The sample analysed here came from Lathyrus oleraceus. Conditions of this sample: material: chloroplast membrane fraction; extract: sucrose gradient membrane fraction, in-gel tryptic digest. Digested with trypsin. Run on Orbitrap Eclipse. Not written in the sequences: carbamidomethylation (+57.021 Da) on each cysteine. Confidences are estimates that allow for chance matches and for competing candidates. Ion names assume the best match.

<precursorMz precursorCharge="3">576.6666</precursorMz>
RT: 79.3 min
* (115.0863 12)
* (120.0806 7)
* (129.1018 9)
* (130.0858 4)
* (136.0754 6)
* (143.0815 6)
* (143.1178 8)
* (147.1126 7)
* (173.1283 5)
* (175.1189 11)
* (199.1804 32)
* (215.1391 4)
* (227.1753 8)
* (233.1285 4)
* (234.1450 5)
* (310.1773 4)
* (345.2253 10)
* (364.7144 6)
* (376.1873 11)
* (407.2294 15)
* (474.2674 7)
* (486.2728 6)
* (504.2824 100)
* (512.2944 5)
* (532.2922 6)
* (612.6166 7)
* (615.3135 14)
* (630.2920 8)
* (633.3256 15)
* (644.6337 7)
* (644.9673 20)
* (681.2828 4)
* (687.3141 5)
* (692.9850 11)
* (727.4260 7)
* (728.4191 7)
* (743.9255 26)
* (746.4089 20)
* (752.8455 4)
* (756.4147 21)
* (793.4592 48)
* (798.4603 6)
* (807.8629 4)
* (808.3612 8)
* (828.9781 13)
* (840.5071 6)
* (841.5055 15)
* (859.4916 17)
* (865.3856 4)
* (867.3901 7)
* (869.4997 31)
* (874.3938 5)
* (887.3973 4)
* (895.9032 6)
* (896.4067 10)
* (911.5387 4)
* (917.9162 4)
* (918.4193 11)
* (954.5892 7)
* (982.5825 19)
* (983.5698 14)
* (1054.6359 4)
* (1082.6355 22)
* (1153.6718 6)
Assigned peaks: 147.1126 y1 +K | 310.1773 y2 +Y | 407.2294 y3 +P | 504.2824 y4 +P | 633.3256 y5 +E | 746.4089 y6 +I | 859.4916 y7 +L | 743.9255 y12^2+ | 793.4592 y13^2+ +V | 828.9781 y14^2+ +A | 143.0815 b2 +AA | 512.2944 b5 +VNR | 756.4147 b7 +PF | 869.4997 b8 +L | 982.5825 b9 +L | 129.1018 y1-H2O | 130.0858 y1-NH3 | 486.2728 y4-H2O | 615.3135 y5-H2O | 115.0863 a2 | 728.4191 a7 | 841.5055 a8 | 954.5892 a9 | 199.1804 internal LL-CO | 227.1753 internal LL | 120.0806 immonium F | 136.0754 immonium Y
Suggested sequence: AAVNRPFLLIEPPYK
Match confidence: confident, 99%
Other candidates: none
Elemental formula: C83H130N20O20
Explained intensity: 63%
Protein match: Uncharacterized protein (KIW84_051591, A0A9D4WMH7)
Residues the ladder does not order: N4-R5, P6-F7